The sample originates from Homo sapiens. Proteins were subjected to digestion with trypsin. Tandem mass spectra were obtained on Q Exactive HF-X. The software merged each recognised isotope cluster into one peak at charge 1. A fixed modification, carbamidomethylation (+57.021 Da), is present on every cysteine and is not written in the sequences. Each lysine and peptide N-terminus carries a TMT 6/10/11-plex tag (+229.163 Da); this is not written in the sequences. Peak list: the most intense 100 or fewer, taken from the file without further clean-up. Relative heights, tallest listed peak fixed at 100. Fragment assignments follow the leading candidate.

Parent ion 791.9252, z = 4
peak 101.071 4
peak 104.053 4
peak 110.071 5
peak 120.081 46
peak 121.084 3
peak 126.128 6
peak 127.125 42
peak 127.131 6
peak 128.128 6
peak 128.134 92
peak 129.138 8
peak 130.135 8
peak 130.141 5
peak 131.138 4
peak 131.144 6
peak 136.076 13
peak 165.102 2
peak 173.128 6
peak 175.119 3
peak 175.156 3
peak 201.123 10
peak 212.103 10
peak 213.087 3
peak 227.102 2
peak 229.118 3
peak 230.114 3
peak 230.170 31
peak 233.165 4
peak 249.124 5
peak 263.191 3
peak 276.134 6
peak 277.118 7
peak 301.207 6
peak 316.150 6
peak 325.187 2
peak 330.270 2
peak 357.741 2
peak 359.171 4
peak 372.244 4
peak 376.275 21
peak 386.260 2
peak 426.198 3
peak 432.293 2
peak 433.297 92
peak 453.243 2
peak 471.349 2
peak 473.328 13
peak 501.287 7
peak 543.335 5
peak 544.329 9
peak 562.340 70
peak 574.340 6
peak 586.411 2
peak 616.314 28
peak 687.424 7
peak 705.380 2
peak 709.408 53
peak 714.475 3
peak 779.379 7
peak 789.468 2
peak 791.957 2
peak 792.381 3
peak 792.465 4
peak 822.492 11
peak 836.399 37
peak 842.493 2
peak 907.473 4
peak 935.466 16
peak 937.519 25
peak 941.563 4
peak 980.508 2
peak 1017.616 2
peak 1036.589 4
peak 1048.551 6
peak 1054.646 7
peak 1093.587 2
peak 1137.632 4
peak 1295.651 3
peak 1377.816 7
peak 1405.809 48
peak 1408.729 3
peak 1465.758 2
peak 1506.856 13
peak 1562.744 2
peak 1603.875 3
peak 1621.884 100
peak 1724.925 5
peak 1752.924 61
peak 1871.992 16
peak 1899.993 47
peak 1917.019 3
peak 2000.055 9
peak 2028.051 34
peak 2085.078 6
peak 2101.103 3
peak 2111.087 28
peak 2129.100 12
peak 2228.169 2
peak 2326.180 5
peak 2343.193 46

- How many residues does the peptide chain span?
  22 residues long.

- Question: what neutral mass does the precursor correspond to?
  Neutral mass = 4 × (m/z − 1.00728) = 3163.672 Da.

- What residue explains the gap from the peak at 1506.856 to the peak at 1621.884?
  Gap of 115.028 observed, consistent with residue mass 115.027 for aspartate (D).

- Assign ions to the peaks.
  y1 +K = 376.275; y2 +G = 433.297; y3 +E = 562.340; y4 +F = 709.408; y5 +L = 822.492; y6 +D = 937.519; y7 +V = 1036.589; y8 +T = 1137.632; b1 +A = 301.207; b2 +A = 372.244; b3 +E = 501.287; b4 +D = 616.314; b5 +Y = 779.379; b6 +G = 836.399; b7 +V = 935.466; b8 +I = 1048.551; b9 +K = 1405.809; b10 +T = 1506.856; b11 +D = 1621.884; b12 +M = 1752.924; b13 +F = 1899.993; b14 +Q = 2028.051; b15 +T = 2129.100; b16 +V = 2228.169; b17 +D = 2343.193; y3-H2O = 544.329; b11-H2O = 1603.875; b15-H2O = 2111.087; b17-NH3 = 2326.180; a7 = 907.473; a9 = 1377.816; a12 = 1724.925; a13 = 1871.992; a14 = 2000.055; a15 = 2101.103; internal-TV-CO = 173.128; internal-TV = 201.123; internal-QT-H2O = 212.103; internal-DL = 229.118; internal-QT = 230.114; internal-FE-CO = 249.124; internal-FQ = 276.134; internal-FE = 277.118; internal-TVD = 316.150; internal-IK = 471.349; internal-KTD = 574.340; internal-IKTD = 687.424; internal-KTDM = 705.380; immonium Q = 101.071; immonium M = 104.053; immonium F = 120.081; immonium Y = 136.076; cleaved tag = 230.170; tag reporter = 126.128; tag reporter = 127.125; tag reporter = 127.131; tag reporter = 128.128; tag reporter = 128.134; tag reporter = 129.138; tag reporter = 130.135; tag reporter = 130.141; tag reporter = 131.138; tag reporter = 131.144; immonium F isotope = 121.084

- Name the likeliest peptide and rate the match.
  AAEDYGVIKTDMFQTVDLFEGK (confident)